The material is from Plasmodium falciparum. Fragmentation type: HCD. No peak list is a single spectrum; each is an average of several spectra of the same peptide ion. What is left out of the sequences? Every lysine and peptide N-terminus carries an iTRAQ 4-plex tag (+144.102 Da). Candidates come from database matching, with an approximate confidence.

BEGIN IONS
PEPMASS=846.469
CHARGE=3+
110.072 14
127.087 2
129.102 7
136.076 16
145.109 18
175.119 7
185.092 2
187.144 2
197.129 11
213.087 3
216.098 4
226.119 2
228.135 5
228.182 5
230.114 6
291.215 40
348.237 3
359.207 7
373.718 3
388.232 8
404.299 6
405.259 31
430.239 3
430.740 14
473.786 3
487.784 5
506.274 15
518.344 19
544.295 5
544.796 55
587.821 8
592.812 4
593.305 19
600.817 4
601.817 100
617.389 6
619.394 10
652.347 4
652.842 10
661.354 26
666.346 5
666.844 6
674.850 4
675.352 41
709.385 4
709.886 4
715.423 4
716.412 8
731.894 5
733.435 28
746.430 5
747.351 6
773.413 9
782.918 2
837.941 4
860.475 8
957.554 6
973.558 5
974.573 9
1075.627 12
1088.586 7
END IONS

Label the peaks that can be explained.
m/z 291.215: y1+ +K
m/z 405.259: y2+ +N
m/z 518.344: y3+ +L
m/z 619.394: y4+ +T
m/z 733.435: y5+ +N
m/z 974.573: y7+ +QL
m/z 1075.627: y8+ +T
m/z 617.389: b3+ +AKE
m/z 746.430: b4+ +E
m/z 373.718: b4++
m/z 860.475: b5+ +N
m/z 430.740: b5++
m/z 973.558: b6+ +L
m/z 1088.586: b7+ +D
m/z 544.796: b7++
m/z 601.817: b8++ +N
m/z 675.352: b9++ +F
m/z 731.894: b10++ +L
m/z 388.232: y2-NH3+
m/z 715.423: y5-H2O+
m/z 716.412: y5-NH3+
m/z 957.554: y7-NH3+
m/z 592.812: b8-H2O++
m/z 593.305: b8-NH3++
m/z 666.346: b9-H2O++
m/z 666.844: b9-NH3++
m/z 773.413: b11-H2O++
m/z 837.941: b12-NH3++
m/z 216.098: int. NT
m/z 228.135: int. NL
m/z 230.114: int. TQ
m/z 145.109: cleaved tag

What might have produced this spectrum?
AKEENLDNFLTQLNTLNK (confidence 99%)